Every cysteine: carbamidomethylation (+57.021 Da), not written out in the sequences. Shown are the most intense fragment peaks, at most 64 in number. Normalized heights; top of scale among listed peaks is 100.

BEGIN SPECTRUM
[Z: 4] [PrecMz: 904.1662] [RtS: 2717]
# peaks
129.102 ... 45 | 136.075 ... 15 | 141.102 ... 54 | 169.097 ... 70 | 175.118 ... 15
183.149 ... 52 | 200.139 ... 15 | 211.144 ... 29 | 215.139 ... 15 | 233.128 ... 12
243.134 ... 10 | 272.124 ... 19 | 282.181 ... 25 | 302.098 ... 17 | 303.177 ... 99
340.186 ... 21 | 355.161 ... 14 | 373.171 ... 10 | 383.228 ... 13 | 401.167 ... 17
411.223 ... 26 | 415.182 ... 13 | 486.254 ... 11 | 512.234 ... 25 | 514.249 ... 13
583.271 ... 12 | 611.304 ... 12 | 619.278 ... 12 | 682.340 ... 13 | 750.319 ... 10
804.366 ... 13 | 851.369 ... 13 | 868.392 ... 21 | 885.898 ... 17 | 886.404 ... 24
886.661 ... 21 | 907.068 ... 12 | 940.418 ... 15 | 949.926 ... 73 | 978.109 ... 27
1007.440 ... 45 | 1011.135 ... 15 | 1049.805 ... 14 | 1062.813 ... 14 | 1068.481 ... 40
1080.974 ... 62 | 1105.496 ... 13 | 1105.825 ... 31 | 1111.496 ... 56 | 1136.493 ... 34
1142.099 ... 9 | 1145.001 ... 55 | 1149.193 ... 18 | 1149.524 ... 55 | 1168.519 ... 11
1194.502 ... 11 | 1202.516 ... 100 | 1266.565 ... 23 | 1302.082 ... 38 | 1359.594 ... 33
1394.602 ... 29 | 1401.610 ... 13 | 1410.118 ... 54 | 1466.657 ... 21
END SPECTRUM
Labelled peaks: 175.118 [y1+], 303.177 [y3+], 619.278 [y6+], 750.319 [y7+], 851.369 [y8+], 1394.602 [y13+], 804.366 [y15++], 885.898 [y16++], 949.926 [y17++], 1007.440 [y18++], 1080.974 [y19++], 1145.001 [y20++], 1202.516 [y21++], 1266.565 [y22++], 1302.082 [y23++], 868.392 [y23+++], 1359.594 [y24++], 1410.118 [y25++], 940.418 [y25+++], 1466.657 [y26++], 978.109 [y26+++], 1011.135 [y27+++], 1068.481 [y29+++], 1111.496 [y30+++], 1149.193 [y31+++], 886.404 [y32++++], 169.097 [b2+], 282.181 [b3+], 411.223 [b4+], 583.271 [b6+], 682.340 [b7+], 1136.493 [y20-NH3++], 1401.610 [y25-NH3++], 141.102 [a2+], 383.228 [a4+], 183.149 [internal PL-CO], 200.139 [internal AK], 211.144 [internal PL], 215.139 [internal IT], 243.134 [internal LE], 272.124 [internal GDV], 302.098 [internal EGD], 340.186 [internal PLE], 401.167 [internal EGDV], 415.182 [internal LEGD], 512.234 [internal PLEGD], 611.304 [internal PLEGDV], 136.075 [Imm-Y], 886.661 [y32++++ M+1], 1149.524 [y31+++ M+1]
Proposed sequence: APLEGDVITDAKDQFDQYGRPEVSMTMNSDGAR
Chance of being right: 0.99
Monoisotopic mass: 3612.6461 Da; Precursor error: -2.9 ppm; Intensity explained: 87%; Bond coverage: 23 of 32; Observed mass: 3612.636 Da; Order taken from the database: G5-D6, G19-R20, P21-M25, N28-D30, G31-A32

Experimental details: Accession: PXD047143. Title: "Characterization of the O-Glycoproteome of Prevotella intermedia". The sample was sourced from Prevotella intermedia ATCC 25611 = DSM 20706. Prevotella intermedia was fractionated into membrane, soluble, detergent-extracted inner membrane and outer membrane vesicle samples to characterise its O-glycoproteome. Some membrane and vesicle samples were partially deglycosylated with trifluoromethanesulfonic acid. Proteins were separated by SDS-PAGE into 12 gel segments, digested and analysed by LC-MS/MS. Conditions of this sample: strain: ATCC 25611. Protein cleavage by trypsin. MS used: Orbitrap Fusion Lumos.